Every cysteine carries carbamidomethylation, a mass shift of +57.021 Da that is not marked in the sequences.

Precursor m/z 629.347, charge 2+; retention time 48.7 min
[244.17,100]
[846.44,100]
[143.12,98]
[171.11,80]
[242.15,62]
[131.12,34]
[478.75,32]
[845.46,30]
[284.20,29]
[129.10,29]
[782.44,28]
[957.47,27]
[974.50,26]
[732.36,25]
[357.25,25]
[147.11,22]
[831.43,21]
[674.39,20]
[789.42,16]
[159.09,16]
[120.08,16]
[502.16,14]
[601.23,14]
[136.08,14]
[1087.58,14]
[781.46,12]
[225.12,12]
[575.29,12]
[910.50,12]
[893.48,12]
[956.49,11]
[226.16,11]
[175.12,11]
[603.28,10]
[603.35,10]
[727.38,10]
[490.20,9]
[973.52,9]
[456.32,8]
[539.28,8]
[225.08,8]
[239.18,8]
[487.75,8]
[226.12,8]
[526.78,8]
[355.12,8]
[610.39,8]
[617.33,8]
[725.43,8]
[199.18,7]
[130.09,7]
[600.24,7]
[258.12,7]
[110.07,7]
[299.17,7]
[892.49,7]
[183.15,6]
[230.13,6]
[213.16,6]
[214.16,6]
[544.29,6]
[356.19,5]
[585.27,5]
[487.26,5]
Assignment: GILQGN(+0.98)AM(+15.99)VLPK
Estimated confidence: 0.50
Other candidates: GIIQGN(+0.98)AM(+15.99)VLPK, probability 0.50
Fragment annotation (first sequence):
244.17 y2
846.44 y8
143.12 a2
171.11 b2
242.15 int LQ
284.20 b3
129.10 y1-H2O
782.44 y8-CH4SO
957.47 y9-NH3
974.50 y9
357.25 y3
147.11 y1
674.39 y6
789.42 y7
1087.58 y10
910.50 y9-CH4SO
226.16 y2-H2O
603.35 y5
456.32 y4
487.75 y9²⁺
610.39 y6-CH4SO
130.09 y1-NH3
299.17 int LQG
213.16 int VL
214.16 int LQ-CO
544.29 y10²⁺

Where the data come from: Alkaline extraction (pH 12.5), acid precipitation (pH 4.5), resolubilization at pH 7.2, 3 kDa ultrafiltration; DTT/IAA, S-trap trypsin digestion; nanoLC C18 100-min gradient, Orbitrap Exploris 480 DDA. Recorded for this sample: organism: Brassica napus; material: rapeseed protein isolate; extract: alkaline extraction, acid precipitation, soluble at pH 7.2, ultrafiltration 3 kDa. enzyme=trypsin. Spectra were acquired by HCD fragmentation; the instrument was Orbitrap Exploris 480.